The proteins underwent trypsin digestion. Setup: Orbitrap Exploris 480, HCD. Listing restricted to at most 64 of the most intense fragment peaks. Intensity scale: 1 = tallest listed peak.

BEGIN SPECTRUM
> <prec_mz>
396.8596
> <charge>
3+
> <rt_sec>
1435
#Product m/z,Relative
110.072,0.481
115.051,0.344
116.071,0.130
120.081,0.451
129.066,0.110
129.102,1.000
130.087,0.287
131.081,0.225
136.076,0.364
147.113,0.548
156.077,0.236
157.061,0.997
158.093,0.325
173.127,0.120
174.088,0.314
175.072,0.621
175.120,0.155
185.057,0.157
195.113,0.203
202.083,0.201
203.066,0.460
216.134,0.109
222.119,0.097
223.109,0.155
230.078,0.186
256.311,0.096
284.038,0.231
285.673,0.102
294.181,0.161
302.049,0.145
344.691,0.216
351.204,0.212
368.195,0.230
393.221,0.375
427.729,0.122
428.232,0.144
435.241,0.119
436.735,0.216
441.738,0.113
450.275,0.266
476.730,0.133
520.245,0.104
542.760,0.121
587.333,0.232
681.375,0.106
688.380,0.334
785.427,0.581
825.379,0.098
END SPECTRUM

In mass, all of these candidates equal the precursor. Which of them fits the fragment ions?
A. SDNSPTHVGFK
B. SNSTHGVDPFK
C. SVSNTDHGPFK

(A)
Ion matches (b and y): 11 for A, 3 for B and 2 for C.

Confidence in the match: almost certain, 99%
Assigned peaks: y1 147.113, y2 294.181, y3 351.204, y4 450.275, y5 587.333, y6 688.380, y6^2 344.691, y7 785.427, y7^2 393.221, y8^2 436.735, b2 203.066, y1-H2O 129.102, y1-NH3 130.087, y8-H2O^2 427.729, y10-NH3^2 542.760, b2-H2O 185.057, a2 175.072, internal NS-CO 174.088, internal NS 202.083, internal DN 230.078, imm. H 110.072, imm. F 120.081